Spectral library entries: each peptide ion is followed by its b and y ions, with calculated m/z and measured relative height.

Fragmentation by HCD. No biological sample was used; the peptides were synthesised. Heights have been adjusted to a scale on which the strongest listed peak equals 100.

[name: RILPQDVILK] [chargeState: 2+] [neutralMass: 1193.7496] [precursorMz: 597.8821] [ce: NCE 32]
mz | I | ion
147.113 | 37 | y1
260.197 | 41 | y2
270.192 | 2 | b2
304.698 | 2 | b5(2+)
362.211 | 18 | b6(2+)
373.281 | 10 | y3
383.277 | 18 | b3
411.745 | 10 | b7(2+)
468.287 | 2 | b8(2+)
472.349 | 13 | y4
608.388 | 6 | b5
723.415 | 100 | b6
812.488 | 6 | y7
822.483 | 73 | b7
925.572 | 2 | y8
935.567 | 71 | b8
1038.656 | 1 | y9
1048.651 | 25 | b9

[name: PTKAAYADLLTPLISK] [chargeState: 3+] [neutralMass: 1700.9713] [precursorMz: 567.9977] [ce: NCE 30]
mz | I | ion
147.113 | 8 | y1
199.108 | 6 | b2
234.145 | 14 | y2
279.186 | 14 | y5(2+)
316.674 | 4 | b6(2+)
327.203 | 8 | b3
329.710 | 10 | y6(2+)
347.229 | 15 | y3
352.192 | 3 | b7(2+)
398.240 | 4 | b4
409.706 | 57 | b8(2+)
460.313 | 7 | y4
466.248 | 33 | b9(2+)
469.277 | 8 | b5
522.790 | 5 | b10(2+)
557.366 | 92 | y5
573.314 | 4 | b11(2+)
632.340 | 10 | b6
658.413 | 100 | y6
703.377 | 10 | b7
752.443 | 2 | y14(2+)
771.497 | 58 | y7
802.967 | 3 | y15(2+)
818.404 | 43 | b8
884.582 | 10 | y8
931.488 | 36 | b9
999.608 | 11 | y9
1044.572 | 5 | b10
1070.646 | 3 | y10
1145.620 | 2 | b11

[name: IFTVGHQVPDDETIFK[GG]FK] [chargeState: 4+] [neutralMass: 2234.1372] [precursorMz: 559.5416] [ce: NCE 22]
mz | I | ion
147.113 | 8 | y1
261.160 | 33 | b2
294.181 | 11 | y2
342.197 | 19 | y4(2+)
398.739 | 12 | y5(2+)
449.263 | 6 | y6(2+)
536.319 | 26 | y3
547.785 | 3 | b10(2+)
605.299 | 11 | b11(2+)
625.320 | 4 | y15(3+)
659.002 | 45 | y16(3+)
669.820 | 22 | b12(2+)
677.338 | 18 | y10(2+)
683.388 | 100 | y4
708.025 | 37 | y17(3+)
720.344 | 24 | b13(2+)
783.415 | 8 | b7
796.472 | 19 | y5
882.483 | 25 | b8
897.519 | 9 | y6

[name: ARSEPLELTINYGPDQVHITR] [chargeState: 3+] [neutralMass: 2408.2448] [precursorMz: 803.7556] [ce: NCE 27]
mz | I | ion
175.119 | 14 | y1
276.167 | 29 | y2
444.220 | 14 | b4
448.745 | 14 | b8(2+)
483.262 | 29 | y8(2+)
499.269 | 29 | b9(2+)
511.773 | 43 | y9(2+)
526.310 | 29 | y4
593.304 | 14 | y10(2+)
654.357 | 14 | b6
694.364 | 14 | b12(2+)
783.400 | 57 | b7
896.484 | 29 | b8
965.516 | 57 | y8
997.531 | 57 | b9
1022.538 | 100 | y9
1110.615 | 29 | b10
1185.601 | 29 | y10
1224.658 | 29 | b11
1299.644 | 29 | y11

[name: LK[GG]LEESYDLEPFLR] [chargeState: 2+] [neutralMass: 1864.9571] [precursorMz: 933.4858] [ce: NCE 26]
mz | I | ion
175.119 | 11 | y1
288.203 | 4 | y2
356.229 | 56 | b2
469.313 | 31 | b3
532.324 | 95 | y4
598.356 | 21 | b4
661.367 | 26 | y5
727.398 | 25 | b5
774.451 | 25 | y6
814.430 | 14 | b6
876.944 | 42 | y13(2+)
889.478 | 27 | y7
977.494 | 13 | b7
1052.541 | 25 | y8
1092.521 | 16 | b8
1139.573 | 53 | y9
1205.605 | 18 | b9
1268.616 | 42 | y10
1334.647 | 47 | b10
1397.658 | 57 | y11
1510.742 | 100 | y12

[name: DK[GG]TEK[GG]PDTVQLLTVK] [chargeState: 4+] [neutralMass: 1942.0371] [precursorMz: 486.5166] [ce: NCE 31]
mz | I | ion
147.113 | 51 | y1
230.114 | 8 | b3(2+)
230.660 | 4 | y4(2+)
246.181 | 24 | y2
287.202 | 6 | y5(2+)
347.229 | 64 | y3
351.231 | 8 | y6(2+)
358.172 | 35 | b2
415.704 | 6 | b5(2+)
459.220 | 20 | b3
460.313 | 66 | y4
529.298 | 10 | y13(3+)
557.329 | 15 | y10(2+)
572.267 | 40 | b8(2+)
573.397 | 83 | y5
588.262 | 12 | b4
621.802 | 10 | b9(2+)
678.398 | 14 | y11(2+)
685.831 | 11 | b10(2+)
701.456 | 100 | y6
800.524 | 5 | y7
830.400 | 28 | b5
901.572 | 7 | y8
1016.599 | 5 | y9
1113.651 | 8 | y10
1143.528 | 6 | b8

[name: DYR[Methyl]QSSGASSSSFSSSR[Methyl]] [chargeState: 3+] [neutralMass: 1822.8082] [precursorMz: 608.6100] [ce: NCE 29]
mz | I | ion
189.135 | 8 | y1
276.167 | 7 | y2
299.153 | 3 | y5(2+)
363.199 | 24 | y3
404.683 | 3 | b7(2+)
429.701 | 2 | y8(2+)
440.201 | 25 | b8(2+)
449.214 | 6 | b3
450.231 | 86 | y4
473.217 | 3 | y9(2+)
483.717 | 23 | b9(2+)
527.233 | 3 | b10(2+)
577.273 | 7 | b4
597.299 | 92 | y5
664.305 | 12 | b5
684.331 | 100 | y6
751.337 | 17 | b6
771.363 | 68 | y7
808.358 | 34 | b7
858.395 | 37 | y8
879.396 | 59 | b8
945.427 | 21 | y9
966.428 | 29 | b9
1016.464 | 2 | y10
1053.460 | 9 | b10
1140.492 | 5 | b11
1227.524 | 8 | b12

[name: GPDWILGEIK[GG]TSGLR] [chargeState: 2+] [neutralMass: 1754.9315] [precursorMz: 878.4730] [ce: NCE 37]
mz | I | ion
155.081 | 12 | b2
175.119 | 14 | y1
270.108 | 57 | b3
288.203 | 2 | y2
345.224 | 4 | y3
432.257 | 6 | y4
456.188 | 21 | b4
533.304 | 12 | y5
569.272 | 11 | b5
682.356 | 2 | b6
775.442 | 15 | y6
888.526 | 22 | y7
1017.569 | 14 | y8
1074.590 | 91 | y9
1187.674 | 100 | y10
1300.758 | 31 | y11
1486.838 | 3 | y12
1601.865 | 4 | y13

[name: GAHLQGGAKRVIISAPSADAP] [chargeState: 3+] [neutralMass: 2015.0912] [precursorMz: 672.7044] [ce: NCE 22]
mz | I | ion
116.071 | 37 | y1
187.108 | 7 | y2
557.257 | 1 | y6
651.394 | 3 | b13(2+)
730.428 | 9 | b15(2+)
822.471 | 3 | b17(2+)
857.989 | 6 | b18(2+)
915.503 | 37 | b19(2+)
951.021 | 100 | b20(2+)

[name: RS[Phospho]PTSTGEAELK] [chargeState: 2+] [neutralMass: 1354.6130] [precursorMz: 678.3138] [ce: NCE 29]
mz | I | ion
147.113 | 40 | y1
260.197 | 65 | y2
324.107 | 100 | b2
389.239 | 9 | y3
448.679 | 7 | b8(2+)
460.277 | 19 | y4
484.198 | 13 | b9(2+)
522.207 | 4 | b4
548.719 | 11 | b10(2+)
589.319 | 3 | y5
646.341 | 7 | y6
747.388 | 6 | y7
834.420 | 6 | y8
896.351 | 25 | b8
967.388 | 20 | b9
1032.521 | 78 | y10
1096.431 | 67 | b10
1209.515 | 26 | b11

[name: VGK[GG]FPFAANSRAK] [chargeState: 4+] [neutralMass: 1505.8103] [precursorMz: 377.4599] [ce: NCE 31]
mz | I | ion
147.113 | 7 | y1
157.097 | 12 | b2
200.121 | 4 | b3(2+)
231.145 | 18 | y4(2+)
288.167 | 14 | y5(2+)
321.179 | 16 | y9(3+)
323.685 | 28 | y6(2+)
359.204 | 58 | y7(2+)
374.251 | 4 | y3
399.235 | 33 | b3
432.738 | 41 | y8(2+)
461.283 | 28 | y4
481.264 | 67 | y9(2+)
546.303 | 31 | b4
554.799 | 41 | y10(2+)
575.326 | 80 | y5
643.356 | 2 | b5
646.363 | 96 | y6
717.400 | 100 | y7
864.469 | 42 | y8
961.521 | 17 | y9

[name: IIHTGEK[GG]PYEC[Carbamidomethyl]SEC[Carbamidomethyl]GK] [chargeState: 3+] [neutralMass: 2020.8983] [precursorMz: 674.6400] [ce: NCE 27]
mz | I | ion
147.113 | 19 | y1
204.134 | 13 | y2
227.175 | 14 | b2
364.165 | 24 | y3
364.234 | 56 | b3
447.246 | 42 | b7(2+)
465.282 | 22 | b4
495.772 | 13 | b8(2+)
565.218 | 81 | y9(2+)
577.304 | 22 | b9(2+)
580.240 | 42 | y5
641.825 | 27 | b10(2+)
651.346 | 27 | b6
740.270 | 91 | y6
869.313 | 93 | y7
893.484 | 50 | b7
898.372 | 62 | y14(2+)
954.914 | 16 | y15(2+)
1032.376 | 36 | y8
1129.429 | 100 | y9

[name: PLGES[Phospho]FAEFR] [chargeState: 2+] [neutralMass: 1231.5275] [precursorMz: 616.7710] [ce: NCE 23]
mz | I | ion
175.119 | 19 | y1
211.144 | 59 | b2
268.166 | 14 | b3
322.187 | 67 | y2
397.208 | 28 | b4
451.230 | 20 | y3
522.267 | 23 | y4
669.336 | 27 | y5
836.334 | 19 | y6
911.355 | 27 | b8
1022.398 | 100 | y8
1135.482 | 12 | y9